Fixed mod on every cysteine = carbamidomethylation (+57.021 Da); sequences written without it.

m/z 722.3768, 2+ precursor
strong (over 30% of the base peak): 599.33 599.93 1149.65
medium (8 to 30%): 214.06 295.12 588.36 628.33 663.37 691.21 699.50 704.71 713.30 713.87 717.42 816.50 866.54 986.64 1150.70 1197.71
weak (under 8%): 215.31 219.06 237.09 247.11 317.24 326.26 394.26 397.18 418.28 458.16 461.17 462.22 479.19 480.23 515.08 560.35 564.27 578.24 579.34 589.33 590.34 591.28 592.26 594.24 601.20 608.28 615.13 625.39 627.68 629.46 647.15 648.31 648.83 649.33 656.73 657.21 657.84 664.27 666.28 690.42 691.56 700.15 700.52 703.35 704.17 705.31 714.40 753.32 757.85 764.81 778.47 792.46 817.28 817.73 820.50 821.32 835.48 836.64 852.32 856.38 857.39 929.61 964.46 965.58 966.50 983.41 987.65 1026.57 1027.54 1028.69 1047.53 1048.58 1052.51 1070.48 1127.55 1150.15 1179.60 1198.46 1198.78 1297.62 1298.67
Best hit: FM[Oxidation]YGLVEGLTGIK
Posterior probability: 99%
Elemental formula: C67H106N14O19S
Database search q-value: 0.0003
Order not fixed by the main ion series: F1-M2, G8-L9, G11-I12
Ion assignments:
* 295.12 = b_2
* 317.24 = y_3
* 418.28 = y_4
* 458.16 = b_3
* 588.36 = y_6
* 589.33 = y_6 13C
* 628.33 = b_5
* 629.46 = b_5 13C
* 713.30 = prec-H2O^2+
* 717.42 = y_7
* 816.50 = y_8
* 856.38 = b_7
* 857.39 = b_7 13C
* 929.61 = y_9
* 986.64 = y_10
* 987.65 = y_10 13C
* 1026.57 = b_9
* 1127.55 = b_10
* 1149.65 = y_11
* 1297.62 = b_12

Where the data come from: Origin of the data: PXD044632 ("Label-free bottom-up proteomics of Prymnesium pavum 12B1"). The material is from Prymnesium parvum. The sample: strain: 12B1; material: lyophilized cell pellet; extract: tryptic peptides (urea/SDS lysate). The enzyme used for digestion was trypsin. Acquisition: CID on Orbitrap Fusion. MS2 resolution: low (0.5 m/z tolerance).